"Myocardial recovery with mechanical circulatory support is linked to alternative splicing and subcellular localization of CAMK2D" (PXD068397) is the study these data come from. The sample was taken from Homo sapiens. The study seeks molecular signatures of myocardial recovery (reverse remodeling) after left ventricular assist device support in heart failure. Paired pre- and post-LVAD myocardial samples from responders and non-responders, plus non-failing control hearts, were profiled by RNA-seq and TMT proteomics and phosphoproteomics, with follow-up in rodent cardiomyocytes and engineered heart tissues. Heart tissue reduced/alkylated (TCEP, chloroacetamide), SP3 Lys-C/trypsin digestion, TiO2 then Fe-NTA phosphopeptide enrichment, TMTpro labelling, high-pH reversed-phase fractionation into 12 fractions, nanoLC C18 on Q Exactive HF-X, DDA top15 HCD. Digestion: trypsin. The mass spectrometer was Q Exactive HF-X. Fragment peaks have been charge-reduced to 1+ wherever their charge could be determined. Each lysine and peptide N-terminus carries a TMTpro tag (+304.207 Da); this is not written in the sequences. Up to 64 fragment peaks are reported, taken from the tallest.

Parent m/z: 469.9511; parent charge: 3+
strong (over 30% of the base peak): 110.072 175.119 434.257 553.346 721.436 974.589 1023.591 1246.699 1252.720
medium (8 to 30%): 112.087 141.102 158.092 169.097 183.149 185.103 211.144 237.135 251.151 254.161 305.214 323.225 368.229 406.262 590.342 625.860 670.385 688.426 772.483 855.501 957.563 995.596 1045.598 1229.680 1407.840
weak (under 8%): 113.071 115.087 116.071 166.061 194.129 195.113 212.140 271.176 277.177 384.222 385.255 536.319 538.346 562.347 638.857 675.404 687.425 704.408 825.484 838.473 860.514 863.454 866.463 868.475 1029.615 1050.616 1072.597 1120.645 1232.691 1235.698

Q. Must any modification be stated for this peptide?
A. The answer is no.

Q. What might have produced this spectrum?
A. EPRPAPAPIR (0.99)

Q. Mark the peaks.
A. y9 974.589, y7 721.436, y1 175.119, b1 434.257, y5 553.346, b7 1023.591, y9-NH3 957.563, int. PR 254.161, y3-NH3 368.229, a7 995.596, int. PRPAPA 590.342, prec 1407.840, a1 406.262, y1-NH3 158.092, int. PI-CO 183.149, immonium R-NH3 112.087, b3-NH3 670.385, int. PA 169.097, int. PI 211.144, int. PA-CO 141.102, b5 855.501, intact tag 305.214, y3 385.255, y8-NH3 860.514, y7-NH3 704.408, b5-NH3 838.473, b4-NH3++ 384.222, y5++ 277.177, y5-NH3 536.319, y2-NH3 271.176, b8 1120.645